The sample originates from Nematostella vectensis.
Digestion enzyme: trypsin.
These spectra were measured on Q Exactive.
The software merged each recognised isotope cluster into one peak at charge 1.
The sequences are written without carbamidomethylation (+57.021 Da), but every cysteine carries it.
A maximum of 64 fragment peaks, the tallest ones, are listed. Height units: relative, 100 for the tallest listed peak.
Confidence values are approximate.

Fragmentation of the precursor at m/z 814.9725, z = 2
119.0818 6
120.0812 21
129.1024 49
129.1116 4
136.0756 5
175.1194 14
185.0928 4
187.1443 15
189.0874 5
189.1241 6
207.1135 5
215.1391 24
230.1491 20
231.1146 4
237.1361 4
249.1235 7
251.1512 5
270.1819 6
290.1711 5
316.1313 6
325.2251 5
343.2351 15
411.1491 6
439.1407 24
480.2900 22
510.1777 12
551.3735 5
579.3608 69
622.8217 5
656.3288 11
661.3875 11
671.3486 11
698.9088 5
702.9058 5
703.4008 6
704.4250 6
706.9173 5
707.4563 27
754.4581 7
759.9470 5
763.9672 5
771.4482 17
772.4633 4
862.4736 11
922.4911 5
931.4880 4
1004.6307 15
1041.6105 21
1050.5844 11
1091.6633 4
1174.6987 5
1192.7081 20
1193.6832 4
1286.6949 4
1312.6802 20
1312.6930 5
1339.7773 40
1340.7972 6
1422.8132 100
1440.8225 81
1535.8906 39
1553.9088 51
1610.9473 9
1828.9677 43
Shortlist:
1) TKLHVKPSISTFTLG (confidence 0.99)
Chemical formula: C75H125N19O21; Calculated monoisotopic mass: 1627.9297 Da; Error: +0.4 ppm; Matched intensity: 64%; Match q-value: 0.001; Source protein: Vitellogenin (NEMVEDRAFT_v1g205229, A7S177); Protein positions: 954-968; Taxon: Nematostella vectensis; Neutral mass: 1627.930 Da; Order taken from the database: T1-K2, P7-I9
Peak annotations: immonium F at 120.08 | int PS at 185.09 | int TL-CO at 187.14 | int ST at 189.09 | y2 at 189.12 | int TL at 215.14 | b2 at 230.15 | int TF-H2O at 231.11 | int HV at 237.14 | int TF at 249.12 | int LH at 251.15 | y3 at 290.17 | b3-H2O at 325.23 | b3 at 343.24 | b4 at 480.29 | b5 at 579.36 | b12-H2O^2+ at 661.39 | b6 at 707.46 | y9 at 922.49 | b9 at 1004.63 | y10 at 1050.58 | b10 at 1091.66 | b11-H2O at 1174.70 | b11 at 1192.71 | b12 at 1339.78 | b13-H2O at 1422.81 | b13 at 1440.82 | b14-H2O at 1535.89 | b14 at 1553.91